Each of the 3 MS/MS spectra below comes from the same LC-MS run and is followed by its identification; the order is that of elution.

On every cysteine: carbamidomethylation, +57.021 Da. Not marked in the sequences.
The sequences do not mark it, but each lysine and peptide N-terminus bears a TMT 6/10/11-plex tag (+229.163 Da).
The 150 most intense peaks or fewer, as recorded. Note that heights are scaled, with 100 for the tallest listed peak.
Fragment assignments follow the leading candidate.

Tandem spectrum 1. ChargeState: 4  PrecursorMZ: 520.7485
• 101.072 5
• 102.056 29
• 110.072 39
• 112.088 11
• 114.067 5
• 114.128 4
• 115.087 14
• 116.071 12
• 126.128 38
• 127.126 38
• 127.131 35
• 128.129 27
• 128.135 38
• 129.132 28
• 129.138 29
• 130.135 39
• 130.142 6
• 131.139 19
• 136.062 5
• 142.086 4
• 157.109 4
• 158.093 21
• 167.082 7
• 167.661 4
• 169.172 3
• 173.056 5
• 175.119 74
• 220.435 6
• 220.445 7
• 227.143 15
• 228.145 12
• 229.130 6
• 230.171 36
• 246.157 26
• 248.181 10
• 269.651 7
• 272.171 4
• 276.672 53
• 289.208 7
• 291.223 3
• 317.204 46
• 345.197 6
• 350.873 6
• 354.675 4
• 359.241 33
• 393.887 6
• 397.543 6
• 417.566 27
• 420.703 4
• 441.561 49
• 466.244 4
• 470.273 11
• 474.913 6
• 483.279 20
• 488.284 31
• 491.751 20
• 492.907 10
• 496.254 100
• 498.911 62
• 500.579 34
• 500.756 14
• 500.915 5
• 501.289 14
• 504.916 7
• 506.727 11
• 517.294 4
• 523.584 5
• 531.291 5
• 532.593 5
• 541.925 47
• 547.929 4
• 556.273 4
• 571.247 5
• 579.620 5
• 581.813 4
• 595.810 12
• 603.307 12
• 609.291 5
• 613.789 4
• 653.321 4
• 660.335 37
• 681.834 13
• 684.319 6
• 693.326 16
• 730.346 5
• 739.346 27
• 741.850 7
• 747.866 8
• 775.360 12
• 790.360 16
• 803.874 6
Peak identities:
mz,ion
175.119,y1
246.157,y2
359.241,y3
488.284,y4
603.307,y5
660.335,y6
775.360,y7
500.579,y13 3+
317.204,b1
157.109,y1-H2O
158.093,y1-NH3
228.145,y2-H2O
229.130,y2-NH3
470.273,y4-H2O
693.326,y12-NH3 2+
741.850,y13-NH3 2+
483.279,b3-H3PO4
747.866,b12-H3PO4 2+
289.208,a1
496.254,precursor-H3PO4 4+
173.056,int DG
102.056,imm. E
112.088,imm. R-NH3
230.171,whole tag
126.128,tag reporter
127.126,tag reporter
127.131,tag reporter
128.129,tag reporter
128.135,tag reporter
129.132,tag reporter
129.138,tag reporter
130.135,tag reporter
130.142,tag reporter
131.139,tag reporter
500.915,y13 3+ isotope
Candidate: SPS[+79.9663]PGRREEDGDELAR
Confidence: secure, 98%
Other possibilities: none
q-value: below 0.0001

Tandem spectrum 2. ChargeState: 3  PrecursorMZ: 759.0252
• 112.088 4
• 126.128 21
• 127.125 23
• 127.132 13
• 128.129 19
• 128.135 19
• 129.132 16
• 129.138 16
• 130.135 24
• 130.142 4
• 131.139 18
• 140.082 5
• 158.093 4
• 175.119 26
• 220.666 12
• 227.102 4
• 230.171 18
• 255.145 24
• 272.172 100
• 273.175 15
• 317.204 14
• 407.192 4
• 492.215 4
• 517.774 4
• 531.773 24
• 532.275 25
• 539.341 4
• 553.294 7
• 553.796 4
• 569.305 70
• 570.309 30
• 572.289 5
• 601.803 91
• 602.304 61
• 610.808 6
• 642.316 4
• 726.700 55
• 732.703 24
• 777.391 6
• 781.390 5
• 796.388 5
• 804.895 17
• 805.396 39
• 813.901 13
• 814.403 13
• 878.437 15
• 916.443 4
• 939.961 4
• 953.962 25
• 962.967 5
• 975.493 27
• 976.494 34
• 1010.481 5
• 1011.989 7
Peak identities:
mz,ion
175.119,y1
272.172,y2
569.305,y5
781.390,y7
878.437,y8
975.493,y9
317.204,b1
777.391,b6
531.773,b8 2+
158.093,y1-NH3
255.145,y2-NH3
601.803,b10-H3PO4 2+
804.895,b14-H3PO4 2+
227.102,int PE
407.192,int PPPD
112.088,imm. R-NH3
230.171,whole tag
126.128,tag reporter
127.125,tag reporter
127.132,tag reporter
128.129,tag reporter
128.135,tag reporter
129.132,tag reporter
129.138,tag reporter
130.135,tag reporter
130.142,tag reporter
131.139,tag reporter
273.175,y2 isotope
532.275,b8 2+ isotope
570.309,y5 isotope
602.304,b10-H3PO4 2+ isotope
Candidate: STQSGSERAS[+79.9663]PPPDAPEPR
Confidence: secure, 98%
Other possibilities: none
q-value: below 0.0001

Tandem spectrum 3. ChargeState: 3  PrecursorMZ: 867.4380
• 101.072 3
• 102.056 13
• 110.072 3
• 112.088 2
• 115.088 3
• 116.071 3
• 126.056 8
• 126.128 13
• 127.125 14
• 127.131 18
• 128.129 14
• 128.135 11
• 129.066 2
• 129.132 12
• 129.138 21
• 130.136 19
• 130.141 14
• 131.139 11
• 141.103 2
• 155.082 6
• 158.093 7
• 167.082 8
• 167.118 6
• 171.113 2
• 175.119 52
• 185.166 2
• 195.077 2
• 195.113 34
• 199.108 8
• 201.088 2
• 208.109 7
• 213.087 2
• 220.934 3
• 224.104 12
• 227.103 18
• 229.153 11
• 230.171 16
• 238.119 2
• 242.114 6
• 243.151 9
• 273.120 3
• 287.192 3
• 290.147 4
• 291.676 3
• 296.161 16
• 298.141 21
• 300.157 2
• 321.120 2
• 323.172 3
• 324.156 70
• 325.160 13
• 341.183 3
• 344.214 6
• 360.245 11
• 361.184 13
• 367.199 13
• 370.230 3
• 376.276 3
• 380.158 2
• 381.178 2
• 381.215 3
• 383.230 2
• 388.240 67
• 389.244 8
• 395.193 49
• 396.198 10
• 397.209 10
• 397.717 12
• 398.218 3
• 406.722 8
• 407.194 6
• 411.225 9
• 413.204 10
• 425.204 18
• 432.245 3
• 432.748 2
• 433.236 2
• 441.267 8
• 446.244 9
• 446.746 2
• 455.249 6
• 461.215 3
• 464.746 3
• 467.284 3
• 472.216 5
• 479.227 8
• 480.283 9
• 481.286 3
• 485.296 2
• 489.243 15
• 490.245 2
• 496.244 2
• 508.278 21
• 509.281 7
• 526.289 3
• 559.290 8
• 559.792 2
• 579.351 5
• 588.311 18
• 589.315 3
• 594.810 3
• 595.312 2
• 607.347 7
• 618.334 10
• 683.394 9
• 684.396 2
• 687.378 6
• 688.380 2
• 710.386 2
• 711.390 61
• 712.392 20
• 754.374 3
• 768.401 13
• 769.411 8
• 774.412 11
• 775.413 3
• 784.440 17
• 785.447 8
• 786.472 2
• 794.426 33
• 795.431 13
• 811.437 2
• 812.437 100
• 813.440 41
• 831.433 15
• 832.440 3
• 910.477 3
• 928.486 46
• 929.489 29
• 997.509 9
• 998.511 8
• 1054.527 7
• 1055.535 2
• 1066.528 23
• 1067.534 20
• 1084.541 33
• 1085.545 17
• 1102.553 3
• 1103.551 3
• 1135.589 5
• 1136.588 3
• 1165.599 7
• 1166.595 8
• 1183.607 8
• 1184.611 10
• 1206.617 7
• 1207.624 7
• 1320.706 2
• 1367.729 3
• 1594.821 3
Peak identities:
mz,ion
175.119,y1
290.147,y2
361.184,y3
489.243,y4
588.311,y5
687.378,y6
774.412,y7
831.433,y8
928.486,y9
464.746,y9 2+
287.192,b1
388.240,b2
485.296,b3
711.390,b5
812.437,b6
1135.589,b9
1206.617,b10
158.093,y1-NH3
273.120,y2-NH3
472.216,y4-NH3
910.477,y9-H2O
997.509,y10-H3PO4
1084.541,y11-H3PO4
1183.607,y12-H3PO4
1367.729,y14-H3PO4
370.230,b2-H2O
467.284,b3-H2O
794.426,b6-H2O
360.245,a2
683.394,a5
784.440,a6
155.082,int PG
167.118,int PP-CO
171.113,int TP-CO
195.113,int PP
199.108,int TP
201.088,int EA
224.104,int PGS-H2O
227.103,int PE
242.114,int PGS
296.161,int TPP
298.141,int PEA
324.156,int PPE
341.183,int PGSV
395.193,int PPEA
411.225,int PEAL
425.204,int TPPE
508.278,int PPEAL
607.347,int PPEALV
101.072,imm. Q
102.056,imm. E
112.088,imm. R-NH3
230.171,whole tag
126.128,tag reporter
127.125,tag reporter
127.131,tag reporter
128.129,tag reporter
128.135,tag reporter
129.132,tag reporter
129.138,tag reporter
130.136,tag reporter
130.141,tag reporter
131.139,tag reporter
325.160,int PPE isotope
389.244,b2 isotope
396.198,int PPEA isotope
490.245,y4 isotope
509.281,int PPEAL isotope
589.315,y5 isotope
684.396,a5 isotope
688.380,y6 isotope
712.392,b5 isotope
775.413,y7 isotope
785.447,a6 isotope
795.431,b6-H2O isotope
813.440,b6 isotope
832.440,y8 isotope
929.489,y9 isotope
998.511,y10-H3PO4 isotope
1085.545,y11-H3PO4 isotope
1136.588,b9 isotope
1184.611,y12-H3PO4 isotope
1207.624,b10 isotope
Candidate: GTPPETPPEALVSS[+79.9663]PGSVVQADR
Confidence: probable, 95%
Other possibilities: none

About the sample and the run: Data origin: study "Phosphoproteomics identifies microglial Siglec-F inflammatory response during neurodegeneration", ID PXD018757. Organism of origin: Mus musculus. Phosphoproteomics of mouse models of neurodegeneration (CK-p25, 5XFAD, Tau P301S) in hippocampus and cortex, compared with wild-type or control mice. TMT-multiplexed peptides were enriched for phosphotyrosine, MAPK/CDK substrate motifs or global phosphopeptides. Conditions of this sample: method: TMT labelled, phosphopeptide enrichment, LC-MS/MS. Digestion: trypsin. Fragmentation | HCD.